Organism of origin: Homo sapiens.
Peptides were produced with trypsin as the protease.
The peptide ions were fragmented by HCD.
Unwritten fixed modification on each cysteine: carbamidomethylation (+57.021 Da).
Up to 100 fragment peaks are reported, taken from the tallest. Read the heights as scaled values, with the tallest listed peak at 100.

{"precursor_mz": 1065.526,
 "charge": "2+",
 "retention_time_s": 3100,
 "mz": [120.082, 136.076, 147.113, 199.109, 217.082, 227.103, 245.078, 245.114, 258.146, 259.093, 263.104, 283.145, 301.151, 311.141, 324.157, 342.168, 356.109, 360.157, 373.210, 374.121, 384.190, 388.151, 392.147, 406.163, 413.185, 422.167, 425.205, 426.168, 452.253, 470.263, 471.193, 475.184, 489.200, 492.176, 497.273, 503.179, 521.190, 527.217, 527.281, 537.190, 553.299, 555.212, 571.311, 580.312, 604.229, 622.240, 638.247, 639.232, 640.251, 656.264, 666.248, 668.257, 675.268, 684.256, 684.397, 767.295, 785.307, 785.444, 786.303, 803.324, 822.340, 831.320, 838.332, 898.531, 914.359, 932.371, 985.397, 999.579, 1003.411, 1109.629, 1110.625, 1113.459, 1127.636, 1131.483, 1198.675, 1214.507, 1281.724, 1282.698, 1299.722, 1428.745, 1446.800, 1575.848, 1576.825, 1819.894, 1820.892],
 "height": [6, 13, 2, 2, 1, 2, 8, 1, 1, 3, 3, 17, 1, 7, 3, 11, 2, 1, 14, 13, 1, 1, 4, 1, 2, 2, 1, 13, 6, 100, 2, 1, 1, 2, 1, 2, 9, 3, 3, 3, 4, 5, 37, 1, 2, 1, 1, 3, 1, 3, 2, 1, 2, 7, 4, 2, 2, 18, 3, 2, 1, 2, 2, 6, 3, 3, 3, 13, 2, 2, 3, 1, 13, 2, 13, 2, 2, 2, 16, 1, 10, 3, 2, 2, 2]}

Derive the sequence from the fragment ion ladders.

For precursor m/z 1065.526 and charge 2+: neutral mass 2129.037 Da.

y series from the C-terminal end, starting value H2O + H+ (19.018):
y1 147.113: +128.095 = K
y3 373.210: +226.097 = perhaps E + P (order unknown)
y4 470.263: +97.053 = P
y5 571.311: +101.048 = T
y6 684.397: +113.086 = L/I
y7 785.444: +101.047 = T
y8 898.531: +113.087 = L/I
y9 999.579: +101.048 = T
y10 1127.636: +128.057 = Q
y11 1198.675: +71.039 = A
y12 1299.722: +101.047 = T
y13 1446.800: +147.078 = F
y14 1575.848: +129.048 = E
MH+ minus the last y ion: 554.20 = an unresolved gap

The b series is read from the N-terminus and starts from a proton (1.007):
b2 311.141: +310.134 = perhaps F + Y (order unknown)
b3 426.168: +115.027 = D
b4 555.212: +129.044 = E
b5 684.256: +129.044 = E
b6 831.320: +147.064 = F
b7 932.371: +101.051 = T
b8 1003.411: +71.040 = A

Together the steps give [gap 310.134]DEEFTAQTLTLTP[gap 226.097]K, with each open stretch written as its mass. Any L could be I.

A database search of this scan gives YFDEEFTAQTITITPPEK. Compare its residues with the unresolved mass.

The gap of 310.134 is YF, calculated 310.132.
The gap of 226.097 is PE, calculated 226.095.
Calculated mass 2129.020 Da; observed 2129.037 Da.

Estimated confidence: 99%
Matched peaks: [(470.263, "y4"), (571.311, "y5"), (785.444, "y7"), (283.145, "a2"), (1299.722, "y12"), (373.210, "y3"), (426.168, "b3"), (136.076, "immonium Y"), (999.579, "y9"), (1127.636, "y10"), (374.121, "int DEE"), (1198.675, "y11"), (1446.800, "y13"), (521.190, "int FDEE"), (245.078, "int DE"), (684.256, "b5"), (311.141, "b2"), (898.531, "y8"), (120.082, "immonium F"), (452.253, "y4-H2O"), (555.212, "b4"), (684.397, "y6"), (392.147, "int FDE"), (553.299, "y5-H2O"), (656.264, "a5"), (259.093, "int EE"), (1575.848, "y14"), (263.104, "int FD"), (914.359, "b7-H2O"), (985.397, "b8-H2O"), (324.157, "int PPE"), (527.217, "a4"), (932.371, "b7"), (831.320, "b6"), (1214.507, "b10-H2O"), (666.248, "b5-H2O"), (1109.629, "y10-H2O"), (1003.411, "b8"), (1820.892, "y16 M+1"), (803.324, "a6"), (227.103, "int PE"), (356.109, "int DEE-H2O"), (1282.698, "y12-NH3"), (147.113, "y1"), (199.109, "int TP"), (1819.894, "y16"), (406.163, "int EEF"), (217.082, "int DE-CO"), (258.146, "y2-H2O"), (1113.459, "b9-H2O"), (388.151, "int EEF-H2O"), (425.205, "int TPPE"), (301.151, "int TAQ")]